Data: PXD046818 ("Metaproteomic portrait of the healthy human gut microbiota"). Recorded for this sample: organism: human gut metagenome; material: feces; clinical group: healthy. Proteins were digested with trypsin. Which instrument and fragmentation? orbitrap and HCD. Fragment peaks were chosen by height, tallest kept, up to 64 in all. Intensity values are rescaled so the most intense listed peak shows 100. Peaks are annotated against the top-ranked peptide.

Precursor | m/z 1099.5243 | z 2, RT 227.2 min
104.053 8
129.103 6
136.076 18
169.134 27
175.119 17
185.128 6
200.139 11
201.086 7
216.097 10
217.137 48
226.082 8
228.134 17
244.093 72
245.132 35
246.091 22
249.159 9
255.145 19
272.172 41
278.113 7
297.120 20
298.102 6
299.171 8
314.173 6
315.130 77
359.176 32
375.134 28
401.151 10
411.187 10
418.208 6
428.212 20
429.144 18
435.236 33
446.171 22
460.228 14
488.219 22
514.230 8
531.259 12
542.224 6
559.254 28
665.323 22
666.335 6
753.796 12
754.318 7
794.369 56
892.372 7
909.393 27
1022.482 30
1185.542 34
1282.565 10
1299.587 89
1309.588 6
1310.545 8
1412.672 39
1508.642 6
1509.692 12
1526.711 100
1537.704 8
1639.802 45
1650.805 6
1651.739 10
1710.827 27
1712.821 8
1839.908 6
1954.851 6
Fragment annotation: 175.119 y1; 272.172 y2; 435.236 y3; 665.323 y5; 794.369 y6; 909.393 y7; 1022.482 y8; 1185.542 y9; 1299.587 y10; 1412.672 y11; 1526.711 y12; 1639.802 y13; 1710.827 y14; 245.132 b2; 359.176 b3; 488.219 b4; 559.254 b5; 255.145 y2-NH3; 418.208 y3-NH3; 892.372 y7-NH3; 1282.565 y10-NH3; 1509.692 y12-NH3; 542.224 b5-NH3; 217.137 a2; 531.259 a5; 185.128 internal-AI; 200.139 internal-IN-CO; 201.086 internal-EA; 216.097 internal-NE-CO; 226.082 internal-NE-H2O; 228.134 internal-IN; 244.093 internal-NE; 246.091 internal-MN; 278.113 internal-NY; 297.120 internal-NEA-H2O; 299.171 internal-AIN; 314.173 internal-EAI; 315.130 internal-NEA; 375.134 internal-MNE; 428.212 internal-NEAI; 446.171 internal-MNEA; 104.053 imm(M); 136.076 imm(Y)
Interpretation: LMNEAININYIDETEYPR, probability 99%
Chemical formula: C96H148N24O33S; Theoretical neutral mass: 2197.0361 Da; Precursor mass error: -0.9 ppm; Cleavages seen: 15 of 17; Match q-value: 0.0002; Neutral mass: 2197.034 Da; Order not fixed by the main ion series: L1-M2, T14-E15